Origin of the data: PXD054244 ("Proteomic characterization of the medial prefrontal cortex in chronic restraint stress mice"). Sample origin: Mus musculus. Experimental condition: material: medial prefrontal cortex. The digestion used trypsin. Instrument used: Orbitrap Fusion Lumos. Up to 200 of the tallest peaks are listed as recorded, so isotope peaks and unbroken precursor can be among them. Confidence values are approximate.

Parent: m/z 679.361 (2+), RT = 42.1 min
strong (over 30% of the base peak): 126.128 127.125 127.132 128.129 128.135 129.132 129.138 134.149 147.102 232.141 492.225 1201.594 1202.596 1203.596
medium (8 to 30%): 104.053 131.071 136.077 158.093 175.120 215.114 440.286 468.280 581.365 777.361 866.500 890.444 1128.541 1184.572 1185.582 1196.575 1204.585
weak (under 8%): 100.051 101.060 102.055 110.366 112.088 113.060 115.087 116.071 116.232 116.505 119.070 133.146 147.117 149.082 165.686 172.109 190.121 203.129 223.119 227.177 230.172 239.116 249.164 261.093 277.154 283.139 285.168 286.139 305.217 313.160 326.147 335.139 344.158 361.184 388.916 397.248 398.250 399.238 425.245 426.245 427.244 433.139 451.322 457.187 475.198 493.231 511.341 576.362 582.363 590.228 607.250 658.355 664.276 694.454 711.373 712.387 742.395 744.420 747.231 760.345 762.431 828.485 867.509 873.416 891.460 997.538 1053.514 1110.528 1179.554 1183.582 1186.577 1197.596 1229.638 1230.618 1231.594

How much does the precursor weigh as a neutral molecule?
The calculation (m/z − 1.00728) × 2 returns 1356.707 Da.

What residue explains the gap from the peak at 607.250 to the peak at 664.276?
The residue matching the gap of 57.026 is glycine (G), residue mass 57.021.

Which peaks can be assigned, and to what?
- 102.055: immonium E
- 104.053: immonium M
- 112.088: immonium R-NH3
- 126.128: tag reporter
- 127.125: tag reporter
- 127.132: tag reporter
- 128.129: tag reporter
- 128.135: tag reporter
- 129.132: tag reporter
- 129.138: tag reporter
- 133.146: tag reporter
- 134.149: tag reporter
- 136.077: immonium Y
- 158.093: y1-NH3
- 175.120: y1
- 215.114: y2-NH3
- 227.177: LL internal
- 232.141: y2
- 261.093: ME internal
- 286.139: LGD internal
- 305.217: tag ion
- 344.158: y3-NH3
- 361.184: y3
- 433.139: GDME internal
- 440.286: a1
- 468.280: b1
- 475.198: y4-NH3
- 492.225: y4
- 493.231: y4 isotope
- 581.365: b2
- 582.363: b2 isotope
- 590.228: y5-NH3
- 607.250: y5
- 664.276: y6
- 694.454: b3
- 777.361: y7
- 866.500: b5
- 867.509: b5 isotope
- 873.416: y8-NH3
- 890.444: y8
- 997.538: b6

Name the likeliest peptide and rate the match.
1) [TMTpro]-YLLGDMEGR (very high, 99%)